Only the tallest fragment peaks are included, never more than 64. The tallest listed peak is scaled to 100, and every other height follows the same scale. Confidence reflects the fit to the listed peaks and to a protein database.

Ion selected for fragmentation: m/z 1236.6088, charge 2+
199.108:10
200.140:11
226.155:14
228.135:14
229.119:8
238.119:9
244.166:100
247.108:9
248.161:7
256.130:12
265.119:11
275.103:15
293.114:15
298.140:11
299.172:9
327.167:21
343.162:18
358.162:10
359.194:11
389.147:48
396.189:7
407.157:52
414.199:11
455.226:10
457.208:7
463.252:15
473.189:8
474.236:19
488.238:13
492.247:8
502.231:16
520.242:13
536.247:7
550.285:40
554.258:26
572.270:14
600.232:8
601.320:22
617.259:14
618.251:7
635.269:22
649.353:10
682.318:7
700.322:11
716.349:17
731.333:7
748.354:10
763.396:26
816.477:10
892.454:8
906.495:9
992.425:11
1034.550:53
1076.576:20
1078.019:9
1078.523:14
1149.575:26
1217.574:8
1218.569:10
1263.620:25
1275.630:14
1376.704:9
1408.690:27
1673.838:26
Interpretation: GAVPTGASGTPEAINN[Deamidated]GTINVSGSATK (prob. 90%)
Mods: deamidation on N16
Chemical formula: C102H170N30O41
Theoretical neutral mass: 2471.2140 Da
Backbone bonds with an ion: 11 of 26
Protein's organism: Fusobacterium nucleatum
Observed mass: 2471.203 Da
Order taken from the database: G1-V3, P4-T10, P11-A13, G17-I19, G23-A25, T26-K27
Interpreted peaks:
200.14,a3+
228.14,b3+
238.12,internal-PTG-H2O
248.16,y2+
256.13,internal-PTG
298.14,internal-PEA
299.17,internal-AIN
327.17,internal-PTGA
343.16,internal-INN[Deamidated]
414.20,internal-AINN[Deamidated]
463.25,y5+
550.29,y6+
649.35,y7+
763.40,y8+
1034.55,y11+
1078.52,b13-H2O+
1149.58,y12+
1263.62,y13+
1376.70,y14+
1673.84,y17+

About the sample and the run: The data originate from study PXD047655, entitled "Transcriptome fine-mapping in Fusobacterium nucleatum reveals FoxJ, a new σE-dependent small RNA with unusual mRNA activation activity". Organism of origin: Fusobacterium nucleatum subsp. nucleatum ATCC 23726. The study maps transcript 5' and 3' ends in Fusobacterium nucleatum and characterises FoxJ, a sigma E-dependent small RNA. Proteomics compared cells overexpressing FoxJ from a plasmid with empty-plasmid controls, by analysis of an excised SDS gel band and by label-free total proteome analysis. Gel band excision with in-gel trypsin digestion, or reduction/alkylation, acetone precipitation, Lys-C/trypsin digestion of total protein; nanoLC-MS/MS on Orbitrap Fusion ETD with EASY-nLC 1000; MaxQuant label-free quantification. Sample conditions: strain: ATCC 23726; material: cells; genome: NZ_CP028109.1. The digestion used trypsin. Instrument used: Orbitrap Fusion. Fragmentation used: HCD.